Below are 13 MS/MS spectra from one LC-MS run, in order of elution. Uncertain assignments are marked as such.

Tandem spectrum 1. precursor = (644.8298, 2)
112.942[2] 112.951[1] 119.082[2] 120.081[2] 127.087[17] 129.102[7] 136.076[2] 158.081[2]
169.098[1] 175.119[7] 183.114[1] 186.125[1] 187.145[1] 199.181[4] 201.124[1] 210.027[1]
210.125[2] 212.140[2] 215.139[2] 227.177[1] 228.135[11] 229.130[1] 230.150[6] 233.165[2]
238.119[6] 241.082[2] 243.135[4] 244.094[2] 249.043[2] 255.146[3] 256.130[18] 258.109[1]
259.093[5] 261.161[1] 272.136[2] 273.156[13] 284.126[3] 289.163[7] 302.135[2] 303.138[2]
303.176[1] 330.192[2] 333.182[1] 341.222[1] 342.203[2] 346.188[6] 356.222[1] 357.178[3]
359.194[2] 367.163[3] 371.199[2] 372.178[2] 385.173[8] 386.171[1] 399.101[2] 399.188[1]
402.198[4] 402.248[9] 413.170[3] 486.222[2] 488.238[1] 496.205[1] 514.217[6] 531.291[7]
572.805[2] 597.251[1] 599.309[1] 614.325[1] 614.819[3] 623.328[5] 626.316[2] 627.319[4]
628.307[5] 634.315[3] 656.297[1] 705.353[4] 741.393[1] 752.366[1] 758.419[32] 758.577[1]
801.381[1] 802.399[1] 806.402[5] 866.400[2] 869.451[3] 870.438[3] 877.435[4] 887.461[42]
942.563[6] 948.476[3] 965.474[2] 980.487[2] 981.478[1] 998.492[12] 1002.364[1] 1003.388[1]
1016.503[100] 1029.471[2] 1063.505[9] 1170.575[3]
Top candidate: TK[Carbamyl]EEINELNR (prob. 90%)
Share of listed intensity explained: 66% | Precursor neutral mass: 1287.645 Da
Peak labels: 175.119: y(1); 289.163: y(2); 402.248: y(3); 531.291: y(4); 758.419: y(6); 887.461: y(7); 1016.503: y(8); 273.156: b(2); 402.198: b(3); 272.136: y(2)-NH3; 627.319: y(5)-H2O; 628.307: y(5)-NH3; 741.393: y(6)-NH3; 371.199: y(6)-NH3++; 869.451: y(7)-H2O; 870.438: y(7)-NH3; 998.492: y(8)-H2O; 1170.575: y(9)-NH3; 255.146: b(2)-H2O; 256.130: b(2)-NH3; 385.173: b(3)-NH3; 514.217: b(4)-NH3; 626.316: b(5)-H2O; 215.139: int(EI-CO); 228.135: int(IN); 241.082: int(EE-H2O); 243.135: int(EI); 244.094: int(NE); 259.093: int(EE); 357.178: int(EIN); 372.178: int(EEI); 486.222: int(EEIN)

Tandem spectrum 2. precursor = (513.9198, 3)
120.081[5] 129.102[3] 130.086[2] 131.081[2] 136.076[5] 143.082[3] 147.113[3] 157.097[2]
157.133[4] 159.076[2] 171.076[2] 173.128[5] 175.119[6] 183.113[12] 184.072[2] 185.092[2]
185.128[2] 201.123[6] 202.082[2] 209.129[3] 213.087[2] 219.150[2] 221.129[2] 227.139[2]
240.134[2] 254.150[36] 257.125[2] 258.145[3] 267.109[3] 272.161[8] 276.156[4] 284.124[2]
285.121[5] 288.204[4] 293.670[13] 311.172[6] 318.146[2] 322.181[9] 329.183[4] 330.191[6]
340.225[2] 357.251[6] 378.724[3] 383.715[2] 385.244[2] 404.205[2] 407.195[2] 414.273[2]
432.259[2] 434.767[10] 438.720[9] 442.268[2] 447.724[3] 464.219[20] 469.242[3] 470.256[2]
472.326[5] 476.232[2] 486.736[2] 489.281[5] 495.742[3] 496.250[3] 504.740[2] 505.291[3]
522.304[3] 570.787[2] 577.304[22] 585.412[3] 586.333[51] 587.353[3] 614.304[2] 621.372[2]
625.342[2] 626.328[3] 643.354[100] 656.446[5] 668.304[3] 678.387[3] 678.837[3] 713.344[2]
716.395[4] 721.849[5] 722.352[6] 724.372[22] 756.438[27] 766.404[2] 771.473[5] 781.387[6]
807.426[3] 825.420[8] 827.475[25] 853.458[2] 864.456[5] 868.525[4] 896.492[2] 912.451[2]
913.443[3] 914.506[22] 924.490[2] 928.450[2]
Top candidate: PSGASTGEHEAVELR (prob. 85%)
Share of listed intensity explained: 6% | Precursor neutral mass: 1538.738 Da
Peak labels: 175.119: y(1); 288.204: y(2); 209.129: y(3)++; 587.353: y(5); 716.395: y(6); 853.458: y(7); 570.787: y(10)++; 614.304: y(11)++; 721.849: y(14)++; 185.092: b(2); 157.097: a(2); 722.352: y(14)++ iso1

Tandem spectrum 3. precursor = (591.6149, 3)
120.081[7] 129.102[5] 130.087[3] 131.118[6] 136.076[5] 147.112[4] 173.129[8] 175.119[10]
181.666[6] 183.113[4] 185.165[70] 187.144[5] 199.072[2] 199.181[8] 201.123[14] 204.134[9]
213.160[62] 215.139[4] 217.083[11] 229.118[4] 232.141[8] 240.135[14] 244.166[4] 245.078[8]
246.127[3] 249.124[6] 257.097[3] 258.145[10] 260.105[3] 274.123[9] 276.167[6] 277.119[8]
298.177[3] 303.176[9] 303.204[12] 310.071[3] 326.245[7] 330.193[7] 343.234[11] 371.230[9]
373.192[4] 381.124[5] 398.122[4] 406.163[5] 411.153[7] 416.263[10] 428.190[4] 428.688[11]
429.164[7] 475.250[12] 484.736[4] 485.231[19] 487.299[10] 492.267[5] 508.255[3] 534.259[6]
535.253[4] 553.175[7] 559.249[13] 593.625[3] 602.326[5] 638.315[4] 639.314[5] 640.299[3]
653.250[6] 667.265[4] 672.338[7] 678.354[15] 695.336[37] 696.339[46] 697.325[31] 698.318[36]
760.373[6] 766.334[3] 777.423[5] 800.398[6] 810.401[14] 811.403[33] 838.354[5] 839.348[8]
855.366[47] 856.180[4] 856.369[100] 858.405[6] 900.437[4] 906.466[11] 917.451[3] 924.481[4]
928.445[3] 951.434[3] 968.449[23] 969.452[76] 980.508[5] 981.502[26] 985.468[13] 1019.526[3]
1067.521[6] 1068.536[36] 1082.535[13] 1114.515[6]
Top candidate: DETTIVEGAGDT[Dehydrated]DAIAGR (prob. 25%); DETTIVEGAGD[Dehydrated]TDAIAGR (prob. 5%)
Precursor neutral mass: 1771.823 Da
Peak labels (best match): 175.119: y(1); 232.141: y(2); 303.176: y(3); 416.263: y(4); 487.299: y(5); 602.326: y(6); 800.398: y(8); 928.445: y(10); 985.468: y(11); 1114.515: y(12); 245.078: b(2); 968.449: y(11)-NH3; 429.164: b(4)-H2O; 217.083: a(2)

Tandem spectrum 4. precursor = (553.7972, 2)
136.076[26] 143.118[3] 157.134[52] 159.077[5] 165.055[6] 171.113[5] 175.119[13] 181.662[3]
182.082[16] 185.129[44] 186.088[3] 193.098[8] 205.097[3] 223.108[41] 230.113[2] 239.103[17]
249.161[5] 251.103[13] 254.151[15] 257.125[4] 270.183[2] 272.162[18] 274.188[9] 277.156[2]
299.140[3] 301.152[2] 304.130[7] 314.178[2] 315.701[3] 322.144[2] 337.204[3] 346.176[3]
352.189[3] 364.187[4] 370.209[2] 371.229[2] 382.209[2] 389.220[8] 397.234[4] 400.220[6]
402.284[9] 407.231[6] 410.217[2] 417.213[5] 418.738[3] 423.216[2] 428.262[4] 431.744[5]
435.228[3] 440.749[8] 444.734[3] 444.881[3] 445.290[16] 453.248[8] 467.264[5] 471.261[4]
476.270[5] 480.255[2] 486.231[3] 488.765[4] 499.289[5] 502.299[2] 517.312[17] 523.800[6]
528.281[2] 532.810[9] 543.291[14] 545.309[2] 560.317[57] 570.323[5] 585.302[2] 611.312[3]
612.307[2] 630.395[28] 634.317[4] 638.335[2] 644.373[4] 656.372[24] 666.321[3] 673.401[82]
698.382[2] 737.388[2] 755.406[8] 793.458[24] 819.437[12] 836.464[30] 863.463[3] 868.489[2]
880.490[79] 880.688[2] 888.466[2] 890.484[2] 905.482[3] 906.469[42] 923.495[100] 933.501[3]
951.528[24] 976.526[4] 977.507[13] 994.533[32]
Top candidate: VAVTGAAGQIGY (prob. 90%)
Share of listed intensity explained: 8% | Precursor neutral mass: 1105.580 Da
Peak labels: 182.082: y(1); 239.103: y(2); 352.189: y(3); 171.113: b(2); 270.183: b(3); 371.229: b(4); 499.289: b(6); 570.323: b(7); 755.406: b(9); 868.489: b(10); 143.118: a(2); 136.076: immonium Y

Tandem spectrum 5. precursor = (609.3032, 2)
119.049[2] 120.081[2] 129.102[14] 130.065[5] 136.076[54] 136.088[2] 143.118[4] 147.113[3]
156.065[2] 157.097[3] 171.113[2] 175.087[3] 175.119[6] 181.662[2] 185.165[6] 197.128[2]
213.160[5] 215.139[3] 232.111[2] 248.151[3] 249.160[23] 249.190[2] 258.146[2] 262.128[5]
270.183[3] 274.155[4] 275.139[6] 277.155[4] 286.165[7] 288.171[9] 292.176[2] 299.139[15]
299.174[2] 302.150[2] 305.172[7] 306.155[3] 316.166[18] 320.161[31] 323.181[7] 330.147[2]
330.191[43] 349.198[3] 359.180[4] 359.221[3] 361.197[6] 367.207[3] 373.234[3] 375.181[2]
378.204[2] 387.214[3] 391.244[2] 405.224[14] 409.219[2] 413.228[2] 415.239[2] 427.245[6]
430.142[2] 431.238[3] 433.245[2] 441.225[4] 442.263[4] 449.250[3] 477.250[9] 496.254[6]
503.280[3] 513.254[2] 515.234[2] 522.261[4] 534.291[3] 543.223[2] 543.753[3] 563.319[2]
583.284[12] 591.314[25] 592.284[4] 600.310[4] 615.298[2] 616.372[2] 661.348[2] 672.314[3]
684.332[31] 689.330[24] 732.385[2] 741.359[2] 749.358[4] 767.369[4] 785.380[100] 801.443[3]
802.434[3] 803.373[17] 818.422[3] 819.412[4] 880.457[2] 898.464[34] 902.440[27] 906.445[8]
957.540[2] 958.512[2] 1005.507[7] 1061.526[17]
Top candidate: LW[Oxidation]VNPDC[Carbamidomethyl]GLK (prob. 75%)
Precursor neutral mass: 1216.592 Da
Peak labels: 147.113: y(1); 477.250: y(4); 689.330: y(6); 803.373: y(7); 902.440: y(8); 316.166: b(2); 415.239: b(3); 741.359: b(6); 129.102: y(1)-H2O; 543.753: y(9)-H2O++; 288.171: a(2)

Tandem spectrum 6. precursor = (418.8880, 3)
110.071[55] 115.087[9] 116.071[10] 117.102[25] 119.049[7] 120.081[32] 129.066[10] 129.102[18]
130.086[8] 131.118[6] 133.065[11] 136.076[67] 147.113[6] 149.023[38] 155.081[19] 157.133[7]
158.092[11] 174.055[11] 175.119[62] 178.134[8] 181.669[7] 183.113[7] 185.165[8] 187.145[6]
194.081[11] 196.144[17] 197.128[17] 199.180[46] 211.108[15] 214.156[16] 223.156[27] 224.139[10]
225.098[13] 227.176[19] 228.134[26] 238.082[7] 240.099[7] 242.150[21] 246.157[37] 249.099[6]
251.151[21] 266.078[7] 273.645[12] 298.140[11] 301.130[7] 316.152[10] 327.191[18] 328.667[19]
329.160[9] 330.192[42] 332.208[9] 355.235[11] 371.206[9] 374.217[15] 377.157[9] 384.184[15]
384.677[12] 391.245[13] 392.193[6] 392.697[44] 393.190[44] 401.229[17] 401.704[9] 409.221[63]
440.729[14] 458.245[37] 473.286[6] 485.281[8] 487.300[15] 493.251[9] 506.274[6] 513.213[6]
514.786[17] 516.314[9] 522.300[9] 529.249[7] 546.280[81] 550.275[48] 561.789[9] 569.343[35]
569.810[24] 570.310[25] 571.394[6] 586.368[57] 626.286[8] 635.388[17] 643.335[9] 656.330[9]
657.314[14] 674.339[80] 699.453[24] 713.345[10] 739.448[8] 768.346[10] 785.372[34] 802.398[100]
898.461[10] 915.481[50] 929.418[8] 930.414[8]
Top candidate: IIVDTYGGW[Trp->Kynurenin]AR (prob. 70%)
Precursor neutral mass: 1253.642 Da
Peak labels: 175.119: y(1); 246.157: y(2); 493.251: y(4); 550.275: y(5); 713.345: y(6); 929.418: y(8); 227.176: b(2); 158.092: y(1)-NH3; 199.180: a(2); 136.076: immonium Y; 930.414: y(8) iso1

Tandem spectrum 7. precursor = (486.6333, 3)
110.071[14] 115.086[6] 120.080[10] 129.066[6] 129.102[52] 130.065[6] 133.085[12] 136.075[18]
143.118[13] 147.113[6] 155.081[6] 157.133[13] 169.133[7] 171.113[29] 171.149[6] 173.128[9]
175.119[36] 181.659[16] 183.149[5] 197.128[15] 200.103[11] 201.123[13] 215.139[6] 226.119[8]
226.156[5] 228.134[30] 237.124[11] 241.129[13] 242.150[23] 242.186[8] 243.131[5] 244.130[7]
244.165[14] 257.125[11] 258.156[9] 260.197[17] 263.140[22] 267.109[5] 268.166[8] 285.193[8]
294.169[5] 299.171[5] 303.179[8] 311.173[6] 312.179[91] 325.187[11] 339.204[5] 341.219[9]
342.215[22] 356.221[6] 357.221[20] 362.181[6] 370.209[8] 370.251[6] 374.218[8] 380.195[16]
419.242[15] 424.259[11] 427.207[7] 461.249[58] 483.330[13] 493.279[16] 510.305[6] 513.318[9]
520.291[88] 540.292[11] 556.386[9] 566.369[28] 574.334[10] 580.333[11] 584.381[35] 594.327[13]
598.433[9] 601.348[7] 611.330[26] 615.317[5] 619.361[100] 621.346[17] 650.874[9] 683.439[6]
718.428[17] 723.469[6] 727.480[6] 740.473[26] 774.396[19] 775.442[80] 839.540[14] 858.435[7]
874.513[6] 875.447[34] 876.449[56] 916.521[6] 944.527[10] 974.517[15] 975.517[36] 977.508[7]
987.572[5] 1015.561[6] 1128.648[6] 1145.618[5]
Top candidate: KLGALTVGVVTRPF (prob. 99%)
Share of listed intensity explained: 31% | Precursor neutral mass: 1456.878 Da
Peak labels: 263.140: y(2); 419.242: y(3); 520.291: y(4); 619.361: y(5); 718.428: y(6); 775.442: y(7); 874.513: y(8); 242.186: b(2); 370.251: b(4); 483.330: b(5); 584.381: b(6); 683.439: b(7); 740.473: b(8); 839.540: b(9); 601.348: y(5)-H2O; 566.369: b(6)-H2O; 556.386: a(6); 242.150: int(LGA); 120.080: immonium F

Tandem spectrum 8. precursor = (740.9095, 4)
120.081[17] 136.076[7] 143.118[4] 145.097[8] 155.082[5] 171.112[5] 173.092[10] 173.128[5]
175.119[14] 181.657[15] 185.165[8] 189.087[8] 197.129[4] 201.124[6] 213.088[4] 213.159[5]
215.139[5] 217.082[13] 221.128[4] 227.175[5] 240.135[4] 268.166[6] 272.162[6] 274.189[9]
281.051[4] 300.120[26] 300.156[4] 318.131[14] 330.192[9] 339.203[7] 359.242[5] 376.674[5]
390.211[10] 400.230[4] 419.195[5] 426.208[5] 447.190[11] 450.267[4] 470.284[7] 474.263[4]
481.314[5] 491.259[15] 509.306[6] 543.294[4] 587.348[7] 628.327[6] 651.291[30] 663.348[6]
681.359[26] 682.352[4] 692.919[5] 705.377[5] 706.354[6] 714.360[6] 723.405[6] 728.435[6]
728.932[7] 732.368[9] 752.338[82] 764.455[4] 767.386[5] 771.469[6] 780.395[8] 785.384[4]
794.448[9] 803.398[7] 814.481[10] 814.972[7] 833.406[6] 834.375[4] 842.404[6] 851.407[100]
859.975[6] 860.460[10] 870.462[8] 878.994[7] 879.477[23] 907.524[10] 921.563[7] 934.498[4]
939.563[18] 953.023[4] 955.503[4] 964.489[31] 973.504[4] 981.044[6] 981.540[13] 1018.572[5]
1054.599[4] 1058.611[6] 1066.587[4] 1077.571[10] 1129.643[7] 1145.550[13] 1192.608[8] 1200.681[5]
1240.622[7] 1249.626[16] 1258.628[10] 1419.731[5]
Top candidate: TAVITGANTGLGFETAAALAAHGAHVVLAVR selected as M+1 (prob. 90%)
Share of listed intensity explained: 15% | Precursor neutral mass: 2959.609 Da (M+1 peak)
Peak labels: 175.119: y(1); 274.189: y(2); 921.563: y(9); 1058.611: y(10); 1129.643: y(11); 1200.681: y(12); 692.919: y(14)++; 728.435: y(15)++; 814.481: y(17)++; 878.994: y(18)++; 981.044: y(20)++; 173.092: b(2); 272.162: b(3); 155.082: b(2)-H2O; 981.540: b(11)-H2O; 145.097: a(2); 120.081: immonium F; 728.932: y(15)++ iso1

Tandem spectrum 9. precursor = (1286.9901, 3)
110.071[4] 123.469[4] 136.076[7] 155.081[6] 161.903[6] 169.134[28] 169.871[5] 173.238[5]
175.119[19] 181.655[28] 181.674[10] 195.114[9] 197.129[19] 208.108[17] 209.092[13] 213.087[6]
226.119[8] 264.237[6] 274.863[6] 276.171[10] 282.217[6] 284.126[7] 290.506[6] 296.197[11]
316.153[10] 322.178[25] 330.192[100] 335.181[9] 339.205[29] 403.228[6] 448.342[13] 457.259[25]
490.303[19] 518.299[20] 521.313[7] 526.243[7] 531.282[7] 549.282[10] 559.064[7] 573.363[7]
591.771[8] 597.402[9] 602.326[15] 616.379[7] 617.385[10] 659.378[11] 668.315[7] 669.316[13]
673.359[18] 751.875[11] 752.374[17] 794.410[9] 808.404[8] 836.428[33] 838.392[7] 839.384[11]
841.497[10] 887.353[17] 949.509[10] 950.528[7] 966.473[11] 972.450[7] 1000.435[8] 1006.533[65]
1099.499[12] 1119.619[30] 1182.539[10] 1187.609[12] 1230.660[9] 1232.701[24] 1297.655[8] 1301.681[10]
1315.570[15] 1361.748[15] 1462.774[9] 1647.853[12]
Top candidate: QPIPVVPGAHYSC[Carbamidomethyl]GGIVTDVYGQTELLGLYAAGEVAR selected as M+1 (prob. 90%)
Share of listed intensity explained: 52% | Precursor neutral mass: 3857.948 Da (M+1 peak)
Peak labels: 175.119: y(1); 531.282: y(5); 602.326: y(6); 673.359: y(7); 836.428: y(8); 949.509: y(9); 1006.533: y(10); 1119.619: y(11); 1232.701: y(12); 1361.748: y(13); 1462.774: y(14); 1647.853: y(16); 226.119: b(2); 339.205: b(3); 1297.655: y(25)-H2O++; 208.108: b(2)-H2O; 209.092: b(2)-NH3; 322.178: b(3)-NH3; 518.299: b(5)-NH3; 616.379: b(6)-H2O; 841.497: b(9)-H2O; 751.875: b(15)-H2O++; 808.404: b(16)-H2O++; 966.473: b(19)-NH3++; 155.081: int(PG); 169.134: int(PV-CO); 197.129: int(PV); 296.197: int(PVV); 316.153: int(VTD); 526.243: int(PGAHY); 110.071: immonium H; 136.076: immonium Y; 617.385: b(6)-H2O iso1; 752.374: b(15)-H2O++ iso1

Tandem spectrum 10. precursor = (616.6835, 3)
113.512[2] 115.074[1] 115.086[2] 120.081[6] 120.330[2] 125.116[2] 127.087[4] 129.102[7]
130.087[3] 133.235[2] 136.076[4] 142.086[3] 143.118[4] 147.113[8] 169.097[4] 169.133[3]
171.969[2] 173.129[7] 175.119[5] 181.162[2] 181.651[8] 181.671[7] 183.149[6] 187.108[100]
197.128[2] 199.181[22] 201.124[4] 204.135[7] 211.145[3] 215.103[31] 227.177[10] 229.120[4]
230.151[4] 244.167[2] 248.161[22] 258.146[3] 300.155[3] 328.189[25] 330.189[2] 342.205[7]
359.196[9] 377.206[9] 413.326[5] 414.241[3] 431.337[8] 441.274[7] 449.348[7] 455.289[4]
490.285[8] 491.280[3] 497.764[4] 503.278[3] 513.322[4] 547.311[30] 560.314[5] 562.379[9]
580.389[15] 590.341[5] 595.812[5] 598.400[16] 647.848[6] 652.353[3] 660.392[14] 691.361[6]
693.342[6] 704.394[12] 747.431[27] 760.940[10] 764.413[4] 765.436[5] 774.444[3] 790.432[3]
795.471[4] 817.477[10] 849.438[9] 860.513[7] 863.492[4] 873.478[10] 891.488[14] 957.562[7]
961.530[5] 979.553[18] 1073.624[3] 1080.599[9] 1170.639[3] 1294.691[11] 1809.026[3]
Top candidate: DVLLLDVTPLSLGIETK, carrying a sodium ion in place of a proton (+21.982 Da) at an undetermined site (prob. 90%)
Precursor neutral mass: 1847.029 Da
Peak labels: 147.113: y(1); 248.161: y(2); 377.206: y(3); 490.285: y(4); 547.311: y(5); 660.392: y(6); 747.431: y(7); 860.513: y(8); 957.562: y(9); 1294.691: y(12); 647.848: y(12)++; 704.394: y(13)++; 760.940: y(14)++; 817.477: y(15)++; 215.103: b(2); 328.189: b(3); 441.274: b(4); 691.361: b(6); 790.432: b(7); 891.488: b(8); 129.102: y(1)-H2O; 130.087: y(1)-NH3; 230.151: y(2)-H2O; 359.196: y(3)-H2O; 873.478: b(8)-H2O; 1170.639: b(11)-H2O; 187.108: a(2); 863.492: a(8); 173.129: int(VT-CO); 183.149: int(PL-CO); 199.181: int(LL-CO); 201.124: int(VT); 211.145: int(PL); 227.177: int(LL); 258.146: int(SLG); 300.155: int(GIE)

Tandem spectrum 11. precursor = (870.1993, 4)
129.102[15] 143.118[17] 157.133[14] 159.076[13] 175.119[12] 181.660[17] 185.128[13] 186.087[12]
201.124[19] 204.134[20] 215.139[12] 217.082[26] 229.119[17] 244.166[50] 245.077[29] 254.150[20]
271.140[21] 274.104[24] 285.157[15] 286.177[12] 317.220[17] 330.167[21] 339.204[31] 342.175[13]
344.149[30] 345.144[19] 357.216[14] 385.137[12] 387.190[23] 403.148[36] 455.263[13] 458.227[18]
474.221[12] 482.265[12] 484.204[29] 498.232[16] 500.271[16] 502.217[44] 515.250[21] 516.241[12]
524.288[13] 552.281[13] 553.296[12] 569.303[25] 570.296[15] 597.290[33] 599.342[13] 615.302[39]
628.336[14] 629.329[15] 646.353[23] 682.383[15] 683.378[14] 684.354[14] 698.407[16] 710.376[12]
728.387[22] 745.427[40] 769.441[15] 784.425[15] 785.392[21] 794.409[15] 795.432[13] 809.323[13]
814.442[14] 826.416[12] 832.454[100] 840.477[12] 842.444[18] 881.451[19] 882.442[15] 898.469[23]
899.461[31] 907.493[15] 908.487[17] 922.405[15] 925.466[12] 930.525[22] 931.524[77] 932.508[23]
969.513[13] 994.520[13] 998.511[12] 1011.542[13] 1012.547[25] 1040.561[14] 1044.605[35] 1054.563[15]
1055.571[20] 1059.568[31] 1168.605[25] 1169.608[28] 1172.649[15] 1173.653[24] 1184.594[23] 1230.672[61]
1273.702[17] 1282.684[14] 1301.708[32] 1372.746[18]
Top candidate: AM[Dioxidation]LQDM[Oxidation]AILTGGQVISEEVGLTLENADLSLLGK (prob. 35%)
Precursor neutral mass: 3476.768 Da
Peak labels: 204.134: y(2); 317.220: y(3); 930.525: y(9); 1059.568: y(10); 1172.649: y(11); 1273.702: y(12); 809.323: b(7); 922.405: b(8); 129.102: y(1)-H2O

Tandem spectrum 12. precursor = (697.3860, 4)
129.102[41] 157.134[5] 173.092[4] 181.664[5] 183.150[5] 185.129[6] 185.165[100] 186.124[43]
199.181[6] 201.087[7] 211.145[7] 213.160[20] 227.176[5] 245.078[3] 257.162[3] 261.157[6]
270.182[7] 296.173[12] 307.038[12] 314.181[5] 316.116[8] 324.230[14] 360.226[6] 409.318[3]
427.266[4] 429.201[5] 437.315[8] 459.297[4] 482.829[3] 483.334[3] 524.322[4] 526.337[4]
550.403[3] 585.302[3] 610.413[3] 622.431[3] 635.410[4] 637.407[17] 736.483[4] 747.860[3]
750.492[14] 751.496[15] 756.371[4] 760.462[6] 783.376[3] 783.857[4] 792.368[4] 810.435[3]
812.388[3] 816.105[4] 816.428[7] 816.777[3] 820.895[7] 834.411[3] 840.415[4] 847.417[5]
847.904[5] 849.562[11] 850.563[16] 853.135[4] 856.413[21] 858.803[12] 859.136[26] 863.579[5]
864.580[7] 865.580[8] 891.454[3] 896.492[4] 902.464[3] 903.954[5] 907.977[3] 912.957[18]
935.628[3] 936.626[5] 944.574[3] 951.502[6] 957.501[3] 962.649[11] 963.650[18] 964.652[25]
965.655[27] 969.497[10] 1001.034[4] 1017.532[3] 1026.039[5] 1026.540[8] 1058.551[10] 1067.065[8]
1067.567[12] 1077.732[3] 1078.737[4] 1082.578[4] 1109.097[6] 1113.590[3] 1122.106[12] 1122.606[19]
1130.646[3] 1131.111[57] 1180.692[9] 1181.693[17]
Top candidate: VIGAGKPLLIIAEDVEGEALSTLVVNK + a calcium ion in place of two protons (+37.947 Da) (site open) (prob. 90%)
Precursor neutral mass: 2785.515 Da
Peak labels: 261.157: y(2); 360.226: y(3); 459.297: y(4); 760.462: y(7); 944.574: y(9); 1130.646: y(11); 756.371: y(14)++; 820.895: y(15)++; 856.413: y(16)++; 912.957: y(17)++; 969.497: y(18)++; 1026.039: y(19)++; 1082.578: y(20)++; 1131.111: y(21)++; 816.105: y(23)+++; 858.803: y(25)+++; 896.492: y(26)+++; 213.160: b(2); 270.182: b(3); 526.337: b(6); 736.483: b(8); 849.562: b(9); 962.649: b(10); 957.501: b(19)++; 129.102: y(1)-H2O; 747.860: y(14)-NH3++; 812.388: y(15)-NH3++; 847.417: y(16)-H2O++; 847.904: y(16)-NH3++; 903.954: y(17)-H2O++; 1017.532: y(19)-NH3++; 1122.106: y(21)-H2O++; 1122.606: y(21)-NH3++; 185.165: a(2); 157.134: int(IA-CO); 173.092: int(AE-CO); 183.150: int(PL-CO); 185.129: int(IA); 186.124: int(GK); 199.181: int(LL-CO); 201.087: int(AE); 211.145: int(PL); 227.176: int(LL); 257.162: int(AGK); 316.116: int(EGE); 324.230: int(PLL); 437.315: int(PLLI); 550.403: int(PLLII); 859.136: y(25)+++ iso1; 1026.540: y(19)++ iso1

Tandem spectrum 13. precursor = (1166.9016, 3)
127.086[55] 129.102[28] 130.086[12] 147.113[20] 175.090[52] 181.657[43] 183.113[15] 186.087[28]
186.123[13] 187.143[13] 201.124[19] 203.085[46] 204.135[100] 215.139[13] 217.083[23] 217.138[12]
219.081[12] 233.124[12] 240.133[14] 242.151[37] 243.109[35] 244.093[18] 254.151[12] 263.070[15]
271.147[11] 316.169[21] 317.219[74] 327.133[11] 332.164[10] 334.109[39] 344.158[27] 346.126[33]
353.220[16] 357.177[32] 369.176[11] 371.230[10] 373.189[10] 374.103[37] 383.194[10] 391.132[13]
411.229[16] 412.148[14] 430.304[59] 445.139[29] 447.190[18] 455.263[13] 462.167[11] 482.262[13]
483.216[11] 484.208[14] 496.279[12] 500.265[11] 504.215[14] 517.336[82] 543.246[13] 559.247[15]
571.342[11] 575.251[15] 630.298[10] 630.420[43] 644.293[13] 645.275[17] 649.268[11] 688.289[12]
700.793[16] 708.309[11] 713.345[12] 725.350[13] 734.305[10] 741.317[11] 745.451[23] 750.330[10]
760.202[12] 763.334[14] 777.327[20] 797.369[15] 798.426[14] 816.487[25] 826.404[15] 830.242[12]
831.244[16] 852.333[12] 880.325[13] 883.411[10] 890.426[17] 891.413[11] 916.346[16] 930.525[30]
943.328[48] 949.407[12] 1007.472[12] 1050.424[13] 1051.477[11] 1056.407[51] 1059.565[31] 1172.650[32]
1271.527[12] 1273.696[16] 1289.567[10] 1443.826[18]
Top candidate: AMLQDM[Oxidation]AILTGGQVISEEVGLTLENADLSLLGK + an iron(III) ion in place of three protons (+52.911 Da) (site open) (prob. 75%); AM[Oxidation]LQDMAILTGGQVISEEVGLTLENADLSLLGK and an iron(III) ion in place of three protons (+52.911 Da), position not fixed by the fragments (prob. 15%)
Precursor neutral mass: 3497.683 Da
Peak labels (best match): 147.113: y(1); 204.135: y(2); 317.219: y(3); 430.304: y(4); 517.336: y(5); 630.420: y(6); 745.451: y(7); 816.487: y(8); 930.525: y(9); 1059.565: y(10); 1172.650: y(11); 1273.696: y(12); 1443.826: y(14); 203.085: b(2); 316.169: b(3); 830.242: b(7); 943.328: b(8); 1056.407: b(9); 129.102: y(1)-H2O; 130.086: y(1)-NH3; 186.123: y(2)-H2O; 175.090: a(2); 243.109: int(GGQ); 332.164: int(M[Oxidation]AI); 344.158: int(TGGQ); 346.126: int(SEE); 357.177: int(LEN); 371.230: int(VGLT); 373.189: int(MLQ)

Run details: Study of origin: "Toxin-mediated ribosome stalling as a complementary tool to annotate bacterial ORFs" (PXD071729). The origin of the sample is Mycobacterium tuberculosis H37Rv. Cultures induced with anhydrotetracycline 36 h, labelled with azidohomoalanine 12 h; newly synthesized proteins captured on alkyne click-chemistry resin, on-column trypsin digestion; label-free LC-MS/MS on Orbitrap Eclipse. The digest was prepared with trypsin. Recorded on Orbitrap Eclipse.